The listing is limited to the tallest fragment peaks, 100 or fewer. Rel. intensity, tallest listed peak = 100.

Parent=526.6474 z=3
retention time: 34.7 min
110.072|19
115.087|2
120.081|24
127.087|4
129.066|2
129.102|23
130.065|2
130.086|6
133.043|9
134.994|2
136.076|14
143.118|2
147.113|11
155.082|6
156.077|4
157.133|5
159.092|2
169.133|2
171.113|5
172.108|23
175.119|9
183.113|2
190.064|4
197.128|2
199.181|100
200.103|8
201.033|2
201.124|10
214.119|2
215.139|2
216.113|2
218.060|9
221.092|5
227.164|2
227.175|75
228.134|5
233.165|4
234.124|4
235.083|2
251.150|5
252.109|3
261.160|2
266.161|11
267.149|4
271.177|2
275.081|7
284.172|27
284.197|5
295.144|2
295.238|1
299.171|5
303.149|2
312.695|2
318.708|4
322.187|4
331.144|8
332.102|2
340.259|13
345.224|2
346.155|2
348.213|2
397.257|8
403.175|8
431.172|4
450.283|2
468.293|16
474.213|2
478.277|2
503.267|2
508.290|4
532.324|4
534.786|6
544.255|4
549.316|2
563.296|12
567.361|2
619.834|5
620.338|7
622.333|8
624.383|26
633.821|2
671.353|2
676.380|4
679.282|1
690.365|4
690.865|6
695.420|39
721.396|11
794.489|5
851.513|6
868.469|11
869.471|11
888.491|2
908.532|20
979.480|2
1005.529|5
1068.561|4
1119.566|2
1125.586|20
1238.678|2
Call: LLIIGC(cam)GGVAGVAIHK
ID confidence: confident, 99%
Elemental formula: C71H124N20O18S | From protein: Carboxynorspermidine synthase (LYS1, C7GAJ7) | Protein positions: 4-19 | Organism: Roseburia intestinalis | Measured neutral mass: 1576.920 Da
Assignments: 110.07 is immonium H, 129.07 is internal-AG, 129.10 is y1-H2O, 130.09 is y1-NH3, 133.04 is immonium C(cam), 143.12 is internal-IG-CO, 147.11 is y1, 171.11 is internal-IG, 190.06 is internal-GC(cam)-CO, 199.18 is a2, 214.12 is internal-GGV, 218.06 is internal-GC(cam), 227.18 is b2, 228.13 is internal-GVA, 251.15 is internal-IH, 266.16 is y2-H2O, 275.08 is internal-GC(cam)G, 284.17 is y2, 284.20 is internal-IIG, 299.17 is internal-AGVA, 312.70 is y6++, 322.19 is internal-AIH, 331.14 is internal-IGC(cam), 332.10 is internal-GC(cam)GG, 340.26 is b3, 348.21 is y7++, 397.26 is y3, 450.28 is y4-H2O, 468.29 is y4, 534.79 is y11++, 563.30 is y12++, 567.36 is y5, 619.83 is y13++, 624.38 is y6, 676.38 is y14++, 695.42 is y7, 794.49 is y8, 851.51 is y9, 908.53 is y10, 1068.56 is y11, 1125.59 is y12, 1238.68 is y13

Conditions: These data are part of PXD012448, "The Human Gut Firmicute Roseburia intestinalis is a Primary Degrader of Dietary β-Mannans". The origin of the sample is Roseburia intestinalis L1-82. The sample: strain: L1-82; genome: PRJNA30005; medium: YCFA with 0.5% acetylated galactoglucomannan; time: mid-exponential phase. Digestion enzyme: trypsin. Mass spectrometer: Q Exactive. Fragmentation method: HCD.